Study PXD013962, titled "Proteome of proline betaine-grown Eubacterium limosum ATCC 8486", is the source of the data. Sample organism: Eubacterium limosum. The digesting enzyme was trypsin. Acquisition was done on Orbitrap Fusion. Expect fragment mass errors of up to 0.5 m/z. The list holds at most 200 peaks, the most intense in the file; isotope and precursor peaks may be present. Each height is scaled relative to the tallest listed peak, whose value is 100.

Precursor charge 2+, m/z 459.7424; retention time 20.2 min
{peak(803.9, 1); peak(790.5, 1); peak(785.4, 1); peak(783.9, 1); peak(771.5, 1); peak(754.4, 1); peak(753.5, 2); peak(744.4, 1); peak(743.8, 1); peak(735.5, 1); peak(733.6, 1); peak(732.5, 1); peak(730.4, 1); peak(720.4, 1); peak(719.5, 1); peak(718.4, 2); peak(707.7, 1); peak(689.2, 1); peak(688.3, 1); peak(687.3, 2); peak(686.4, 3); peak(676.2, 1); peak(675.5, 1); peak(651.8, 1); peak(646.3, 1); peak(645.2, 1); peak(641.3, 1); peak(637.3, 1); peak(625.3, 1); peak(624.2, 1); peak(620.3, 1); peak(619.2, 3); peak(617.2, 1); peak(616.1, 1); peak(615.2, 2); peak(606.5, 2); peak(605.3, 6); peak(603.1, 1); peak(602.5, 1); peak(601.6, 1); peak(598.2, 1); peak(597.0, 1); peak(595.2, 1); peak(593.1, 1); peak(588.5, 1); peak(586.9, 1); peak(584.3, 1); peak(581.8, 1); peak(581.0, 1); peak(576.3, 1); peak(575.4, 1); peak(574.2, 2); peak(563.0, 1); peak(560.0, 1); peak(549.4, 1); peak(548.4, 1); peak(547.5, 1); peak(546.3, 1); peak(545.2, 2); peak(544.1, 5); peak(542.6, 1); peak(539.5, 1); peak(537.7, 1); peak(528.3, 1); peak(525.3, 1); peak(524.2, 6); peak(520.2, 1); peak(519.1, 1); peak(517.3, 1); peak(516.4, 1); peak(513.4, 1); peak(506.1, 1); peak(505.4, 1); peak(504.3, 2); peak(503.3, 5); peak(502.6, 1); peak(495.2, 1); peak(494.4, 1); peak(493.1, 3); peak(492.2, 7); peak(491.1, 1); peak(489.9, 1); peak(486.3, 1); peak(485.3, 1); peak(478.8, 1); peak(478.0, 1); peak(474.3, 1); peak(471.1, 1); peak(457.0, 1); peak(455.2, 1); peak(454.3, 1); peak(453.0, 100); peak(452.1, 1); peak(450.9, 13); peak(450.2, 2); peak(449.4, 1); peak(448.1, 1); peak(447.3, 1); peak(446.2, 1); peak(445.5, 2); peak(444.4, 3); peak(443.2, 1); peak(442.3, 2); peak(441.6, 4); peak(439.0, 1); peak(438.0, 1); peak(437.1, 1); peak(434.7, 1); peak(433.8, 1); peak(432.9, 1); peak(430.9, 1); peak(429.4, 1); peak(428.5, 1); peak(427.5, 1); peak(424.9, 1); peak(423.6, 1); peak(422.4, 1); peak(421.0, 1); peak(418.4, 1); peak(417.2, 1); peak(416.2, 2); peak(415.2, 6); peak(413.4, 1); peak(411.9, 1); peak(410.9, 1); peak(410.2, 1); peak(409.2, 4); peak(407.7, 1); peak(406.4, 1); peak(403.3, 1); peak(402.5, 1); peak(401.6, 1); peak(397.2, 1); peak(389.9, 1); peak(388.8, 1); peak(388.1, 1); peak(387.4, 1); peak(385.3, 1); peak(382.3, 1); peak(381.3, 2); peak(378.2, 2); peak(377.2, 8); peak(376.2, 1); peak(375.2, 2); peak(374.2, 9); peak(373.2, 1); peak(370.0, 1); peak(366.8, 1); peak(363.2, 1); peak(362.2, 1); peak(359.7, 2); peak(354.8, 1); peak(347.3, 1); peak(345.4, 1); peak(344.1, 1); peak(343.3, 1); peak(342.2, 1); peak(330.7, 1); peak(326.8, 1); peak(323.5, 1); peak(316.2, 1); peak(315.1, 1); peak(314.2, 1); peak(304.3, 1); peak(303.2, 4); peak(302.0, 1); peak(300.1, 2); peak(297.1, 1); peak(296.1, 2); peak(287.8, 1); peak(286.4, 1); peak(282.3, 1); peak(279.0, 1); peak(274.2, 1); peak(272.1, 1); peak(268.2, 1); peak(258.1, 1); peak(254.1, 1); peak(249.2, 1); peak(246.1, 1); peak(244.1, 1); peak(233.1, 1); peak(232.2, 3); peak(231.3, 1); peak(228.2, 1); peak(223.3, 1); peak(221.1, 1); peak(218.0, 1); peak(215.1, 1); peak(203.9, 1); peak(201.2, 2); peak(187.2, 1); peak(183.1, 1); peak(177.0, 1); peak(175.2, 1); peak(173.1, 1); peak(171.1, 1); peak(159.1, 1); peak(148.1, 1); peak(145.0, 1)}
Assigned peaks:
- 377.2: y(3)
- 492.2: y(4)
- 605.3: y(5)
- 303.2: y(5)(2+)
- 718.4: y(6)
- 359.7: y(6)(2+)
- 201.2: b(2)
- 296.1: b(3)-H2O
- 409.2: b(4)-H2O
- 524.2: b(5)-H2O
- 450.9: parent-H2O(2+)
- 378.2: y(3) isotope
- 410.2: b(4)-H2O isotope
- 493.1: y(4) isotope
- 525.3: b(5)-H2O isotope
- 606.5: y(5) isotope
- 719.5: y(6) isotope
Best match: EAILDKTE - confident, 99%
Modified residues: none
Calculated mass: 917.4706 Da
Error: -0.4 ppm
Explained intensity: 23%
Bond coverage: 4 of 7
Protein's organism: Eubacterium limosum
Observed mass: 917.470 Da
Order taken from the database: E1-A2, K6-E8